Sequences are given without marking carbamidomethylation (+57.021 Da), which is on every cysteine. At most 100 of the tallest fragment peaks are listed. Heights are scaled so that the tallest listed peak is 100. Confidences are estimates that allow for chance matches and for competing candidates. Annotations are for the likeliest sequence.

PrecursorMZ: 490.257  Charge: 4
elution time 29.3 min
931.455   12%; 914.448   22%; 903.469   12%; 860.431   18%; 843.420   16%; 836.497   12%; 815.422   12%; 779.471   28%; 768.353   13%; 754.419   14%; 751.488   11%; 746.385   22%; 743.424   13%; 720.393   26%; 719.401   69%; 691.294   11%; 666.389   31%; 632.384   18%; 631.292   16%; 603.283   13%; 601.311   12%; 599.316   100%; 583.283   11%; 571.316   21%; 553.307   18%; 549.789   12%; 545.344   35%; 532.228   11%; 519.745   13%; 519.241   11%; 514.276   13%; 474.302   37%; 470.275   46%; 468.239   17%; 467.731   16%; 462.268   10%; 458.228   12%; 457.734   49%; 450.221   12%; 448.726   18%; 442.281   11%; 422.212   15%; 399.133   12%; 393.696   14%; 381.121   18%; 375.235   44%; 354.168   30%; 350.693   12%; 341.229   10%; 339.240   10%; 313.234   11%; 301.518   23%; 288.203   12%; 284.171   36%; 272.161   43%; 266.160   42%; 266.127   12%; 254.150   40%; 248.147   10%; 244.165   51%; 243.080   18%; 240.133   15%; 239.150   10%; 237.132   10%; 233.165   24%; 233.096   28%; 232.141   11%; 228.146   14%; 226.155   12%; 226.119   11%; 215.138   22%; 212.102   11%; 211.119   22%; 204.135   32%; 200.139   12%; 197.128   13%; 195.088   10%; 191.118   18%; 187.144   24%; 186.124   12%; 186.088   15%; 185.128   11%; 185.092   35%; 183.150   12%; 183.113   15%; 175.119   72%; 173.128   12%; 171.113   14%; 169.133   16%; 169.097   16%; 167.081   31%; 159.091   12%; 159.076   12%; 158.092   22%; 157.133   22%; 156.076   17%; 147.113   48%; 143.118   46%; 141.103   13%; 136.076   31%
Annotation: 147.113 y1 | 284.171 y2 | 843.420 y7 | 422.212 y7^2 | 914.448 y8 | 457.734 y8^2 | 514.276 y9^2 | 549.789 y10^2 | 228.146 b2 | 341.229 b3 | 470.275 b4 | 599.316 b5 | 746.385 b6 | 860.431 b7 | 931.455 b8 | 266.160 y2-18 | 448.726 y8-18^2 | 211.119 b2-17 | 313.234 a3 | 442.281 a4 | 571.316 a5 | 903.469 a8 | 266.127 internal AGH
Ranked matches:
* ARIEEFNALAGHEHVHK | high, 99%
Modified residues: none
Calculated monoisotopic mass: 1956.9918 Da
Matched intensity: 27%
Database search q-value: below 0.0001
Protein: Adenylosuccinate lyase (purB, A0ABY6I271)
Residues: 87-103
Taxon: Streptomyces peucetius
Measured neutral mass: 1956.999 Da
Order taken from the database: A1-R2, G11-V15

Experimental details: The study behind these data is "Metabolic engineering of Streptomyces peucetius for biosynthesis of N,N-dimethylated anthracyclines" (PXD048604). Taxon: Streptomyces peucetius subsp. caesius. The protein sample was treated with trypsin for digestion. Mass spectrometer Q Exactive HF, fragmentation HCD.